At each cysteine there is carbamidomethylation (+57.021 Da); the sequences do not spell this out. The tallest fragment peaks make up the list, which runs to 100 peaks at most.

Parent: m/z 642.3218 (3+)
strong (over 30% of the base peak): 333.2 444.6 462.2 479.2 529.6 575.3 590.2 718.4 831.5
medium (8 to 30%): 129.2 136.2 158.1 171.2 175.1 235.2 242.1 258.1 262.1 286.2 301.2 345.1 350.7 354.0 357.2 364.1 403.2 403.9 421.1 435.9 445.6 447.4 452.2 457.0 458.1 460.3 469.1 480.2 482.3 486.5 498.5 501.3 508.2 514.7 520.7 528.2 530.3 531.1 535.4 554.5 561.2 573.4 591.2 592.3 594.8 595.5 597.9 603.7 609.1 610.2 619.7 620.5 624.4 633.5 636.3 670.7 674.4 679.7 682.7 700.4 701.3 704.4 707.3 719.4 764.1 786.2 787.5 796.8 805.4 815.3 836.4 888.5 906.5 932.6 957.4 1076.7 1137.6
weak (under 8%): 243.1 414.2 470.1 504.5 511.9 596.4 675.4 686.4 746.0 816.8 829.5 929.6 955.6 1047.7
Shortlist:
1) HPQPPFTTSTLQQEASR (secure)
PTMs: none | Elemental formula: C83H129N25O28 | Mass error: -0.2 ppm | Bonds covered: 13 of 16 | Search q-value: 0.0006 | Protein: DNA topoisomerase 1 (topA, A0AAX3WAC4) | Observed mass: 1923.944 Da | Residues whose order the peaks leave open: H1-P2, Q3-P4, P5-F6
Assignments: 718.4: y6+, 590.2: y5+, 333.2: y3+, 462.2: y4+, 831.5: y7+, 704.4: b6+, 719.4: y6+ iso1, 701.3: y6-NH3+, 932.6: y8+, 888.5: b8-H2O+, 805.4: b7+, 262.1: y2+, 460.3: b4+, 175.1: y1+, 591.2: y5+ iso1, 235.2: b2+, 906.5: b8+, 700.4: y6-H2O+, 158.1: y1-NH3+, 686.4: b6-H2O+

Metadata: The sample was sourced from Methylorubrum extorquens PA1. Sample details: strain: PA1; material: bacterial cells. The proteins were cleaved with trypsin. Tandem mass spectra were obtained on Orbitrap Fusion by means of HCD fragmentation. Fragment m/z values are accurate only to about 0.5.